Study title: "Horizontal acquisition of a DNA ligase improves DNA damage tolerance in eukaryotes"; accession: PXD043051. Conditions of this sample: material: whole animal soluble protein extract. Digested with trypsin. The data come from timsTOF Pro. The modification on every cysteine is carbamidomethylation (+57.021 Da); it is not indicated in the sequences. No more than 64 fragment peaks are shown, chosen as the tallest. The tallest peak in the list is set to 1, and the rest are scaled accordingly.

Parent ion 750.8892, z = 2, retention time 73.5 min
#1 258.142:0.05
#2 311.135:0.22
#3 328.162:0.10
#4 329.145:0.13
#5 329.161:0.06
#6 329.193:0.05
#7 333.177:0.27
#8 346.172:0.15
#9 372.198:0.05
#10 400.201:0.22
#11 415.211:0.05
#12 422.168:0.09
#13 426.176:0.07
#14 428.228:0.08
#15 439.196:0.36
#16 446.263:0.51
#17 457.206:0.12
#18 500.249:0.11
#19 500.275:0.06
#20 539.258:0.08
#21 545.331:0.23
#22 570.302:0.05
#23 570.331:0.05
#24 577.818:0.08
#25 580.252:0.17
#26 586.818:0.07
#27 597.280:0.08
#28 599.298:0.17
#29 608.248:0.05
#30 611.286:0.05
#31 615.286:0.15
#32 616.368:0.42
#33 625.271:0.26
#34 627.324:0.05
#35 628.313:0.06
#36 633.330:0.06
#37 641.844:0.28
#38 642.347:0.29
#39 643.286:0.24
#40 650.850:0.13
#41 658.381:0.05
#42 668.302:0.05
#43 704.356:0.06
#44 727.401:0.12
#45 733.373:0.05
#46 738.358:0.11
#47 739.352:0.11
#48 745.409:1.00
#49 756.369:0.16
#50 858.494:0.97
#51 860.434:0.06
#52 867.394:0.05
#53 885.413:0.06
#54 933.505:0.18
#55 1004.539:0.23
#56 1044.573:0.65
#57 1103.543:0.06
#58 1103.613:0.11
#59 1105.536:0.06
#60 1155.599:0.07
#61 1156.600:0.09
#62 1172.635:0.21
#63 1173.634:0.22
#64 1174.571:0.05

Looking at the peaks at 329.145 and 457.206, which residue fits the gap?
The peaks are 128.061 apart, matching glutamine (Q) with residue mass 128.059.

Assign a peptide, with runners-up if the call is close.
* EAQQWIEAVIGEK | 0.99

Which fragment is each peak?
y7 (745.409), y8 (858.494), y9 (1044.573), y4 (446.263), y6 (616.368), b4-H2O (439.196), y11-H2O++ isotope (642.347), y11-H2O++ (641.844), y3 (333.177), b5-H2O (625.271), b5 (643.286), y5 (545.331), y10 isotope (1173.634), b3-H2O (311.135), y10 (1172.635), b6 (756.369), a5 (615.286), y11++ (650.850), b3 (329.145), b4 (457.206), y7-H2O (727.401), b6-H2O (738.358), int. WIEA (500.249), int. AQQ (328.162), y10-NH3 isotope (1156.600), y10-H2O++ (577.818), int. QWI (428.228), y10-NH3 (1155.599), y10++ (586.818), b7 (885.413), b7-H2O (867.394)

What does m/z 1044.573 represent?
m/z 1044.573 is y9: the last 9 residues (WIEAVIGEK), charge 1+.

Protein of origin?
Calponin-homology (CH) domain-containing protein (EDS130_LOCUS12131, A0A814CUG7, Adineta ricciae), residues 351 to 363 (shared; other genes: 5).

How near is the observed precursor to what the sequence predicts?
Theoretical m/z 750.8883; mass error +1.2 ppm.

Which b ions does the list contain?
b3, b4, b5, b6 and b7.